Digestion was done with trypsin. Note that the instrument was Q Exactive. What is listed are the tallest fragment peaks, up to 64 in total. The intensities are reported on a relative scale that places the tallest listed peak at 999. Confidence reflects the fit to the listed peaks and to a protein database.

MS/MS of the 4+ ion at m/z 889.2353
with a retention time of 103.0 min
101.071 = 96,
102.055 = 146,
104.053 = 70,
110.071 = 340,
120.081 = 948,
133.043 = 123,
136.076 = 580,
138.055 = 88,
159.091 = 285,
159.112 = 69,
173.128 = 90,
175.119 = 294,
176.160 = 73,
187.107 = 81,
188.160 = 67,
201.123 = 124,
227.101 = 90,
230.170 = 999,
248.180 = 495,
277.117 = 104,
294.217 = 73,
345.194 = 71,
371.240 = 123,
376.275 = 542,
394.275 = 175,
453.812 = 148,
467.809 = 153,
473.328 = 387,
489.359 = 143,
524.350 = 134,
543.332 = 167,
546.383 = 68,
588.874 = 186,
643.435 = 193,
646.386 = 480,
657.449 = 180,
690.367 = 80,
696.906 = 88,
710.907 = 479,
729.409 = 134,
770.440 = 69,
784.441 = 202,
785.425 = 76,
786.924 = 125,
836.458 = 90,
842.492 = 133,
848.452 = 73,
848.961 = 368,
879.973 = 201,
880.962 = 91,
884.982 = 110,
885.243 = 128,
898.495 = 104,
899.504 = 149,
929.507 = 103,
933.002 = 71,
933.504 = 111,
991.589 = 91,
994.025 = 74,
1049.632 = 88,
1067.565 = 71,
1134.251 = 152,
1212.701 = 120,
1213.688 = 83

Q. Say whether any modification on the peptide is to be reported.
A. Yes, specifically a TMT 6/10/11-plex tag on the N-terminus, a TMT 6/10/11-plex tag on K1, carbamidomethylation on C14 and a TMT 6/10/11-plex tag on K21.

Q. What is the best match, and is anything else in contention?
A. (tmt)-K(tmt)ISFLEDEFEVSVC(cam)SLYTYGK(tmt)PVR 99%

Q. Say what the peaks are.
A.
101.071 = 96 none,
102.055 = 146 imm E,
104.053 = 70 none,
110.071 = 340 none,
120.081 = 948 imm F,
133.043 = 123 imm C(cam),
136.076 = 580 imm Y,
138.055 = 88 none,
159.091 = 285 none,
159.112 = 69 internal-VS-CO,
173.128 = 90 internal-IS-CO,
175.119 = 294 y1,
176.160 = 73 none,
187.107 = 81 internal-VS,
188.160 = 67 none,
201.123 = 124 internal-IS,
227.101 = 90 none,
230.170 = 999 intact tag,
248.180 = 495 none,
277.117 = 104 internal-EF,
294.217 = 73 b1 2+,
345.194 = 71 none,
371.240 = 123 y3,
376.275 = 542 none,
394.275 = 175 b3 2+,
453.812 = 148 none,
467.809 = 153 b4 2+,
473.328 = 387 none,
489.359 = 143 none,
524.350 = 134 b5 2+,
543.332 = 167 none,
546.383 = 68 none,
588.874 = 186 b6 2+,
643.435 = 193 none,
646.386 = 480 b7 2+,
657.449 = 180 none,
690.367 = 80 none,
696.906 = 88 none,
710.907 = 479 b8 2+,
729.409 = 134 none,
770.440 = 69 none,
784.441 = 202 b9 2+,
785.425 = 76 none,
786.924 = 125 y11 2+,
836.458 = 90 y12 2+,
842.492 = 133 none,
848.452 = 73 none,
848.961 = 368 b10 2+,
879.973 = 201 y13 2+,
880.962 = 91 none,
884.982 = 110 precursor-NH3 4+,
885.243 = 128 none,
898.495 = 104 b11 2+,
899.504 = 149 none,
929.507 = 103 y14 2+,
933.002 = 71 b12-H2O 2+,
933.504 = 111 b12-NH3 2+,
991.589 = 91 none,
994.025 = 74 y15 2+,
1049.632 = 88 y7,
1067.565 = 71 y16 2+,
1134.251 = 152 none,
1212.701 = 120 y8,
1213.688 = 83 none

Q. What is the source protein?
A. Pregnancy zone protein (LOC506828, F1MJK3), residues 233 to 256.

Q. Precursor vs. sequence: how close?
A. m/z calculated: 889.2359. Resulting error: -0.7 ppm.

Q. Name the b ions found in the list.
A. b1, b3, b4, b5, b6, b7, b8, b9, b10 and b11.